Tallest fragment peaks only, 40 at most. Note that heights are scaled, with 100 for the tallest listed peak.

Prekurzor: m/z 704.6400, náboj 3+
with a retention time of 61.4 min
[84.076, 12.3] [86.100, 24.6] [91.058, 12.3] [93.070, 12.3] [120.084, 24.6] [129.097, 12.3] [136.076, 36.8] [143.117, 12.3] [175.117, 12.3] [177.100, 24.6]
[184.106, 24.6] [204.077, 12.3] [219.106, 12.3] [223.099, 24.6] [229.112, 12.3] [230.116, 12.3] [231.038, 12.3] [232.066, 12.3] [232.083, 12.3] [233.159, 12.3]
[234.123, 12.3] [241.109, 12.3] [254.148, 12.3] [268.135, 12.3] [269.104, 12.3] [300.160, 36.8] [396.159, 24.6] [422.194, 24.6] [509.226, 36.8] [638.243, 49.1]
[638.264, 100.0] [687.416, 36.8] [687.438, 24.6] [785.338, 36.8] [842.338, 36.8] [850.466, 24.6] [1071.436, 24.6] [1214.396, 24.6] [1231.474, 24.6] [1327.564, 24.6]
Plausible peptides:
1. ALDLFSYAC[Carbamidomethyl]DNGFESSC[Carbamidomethyl]R 90%
Modifications: carbamidomethylation on C9 and carbamidomethylation on C17 | Molecular formula: C89H130N24O32S2 | Calculated monoisotopic mass: 2110.8724 Da | Precursor error: +12.2 ppm | Share of listed intensity explained: 51% | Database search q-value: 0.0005 | Observed mass: 2110.898 Da | Order not fixed by the main ion series: A1-D3, L4-A8, D10-N11, S16-C17
Interpreted peaks: 175.12 (y1); 422.19 (y3); 509.23 (y4); 638.26 (y5); 785.34 (y6); 842.34 (y7); 1071.44 (y9); 1231.47 (y10); 300.16 (b3); 1327.56 (b12); 1214.40 (y10-NH3); 86.10 (L/I immonium); 120.08 (F immonium); 136.08 (Y immonium)

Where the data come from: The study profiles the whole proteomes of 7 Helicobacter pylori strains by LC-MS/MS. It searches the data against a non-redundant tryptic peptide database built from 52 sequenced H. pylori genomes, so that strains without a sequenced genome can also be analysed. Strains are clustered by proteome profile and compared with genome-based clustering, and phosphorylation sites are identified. Sample details: organism: Helicobacter pylori. Proteolytic enzyme: trypsin.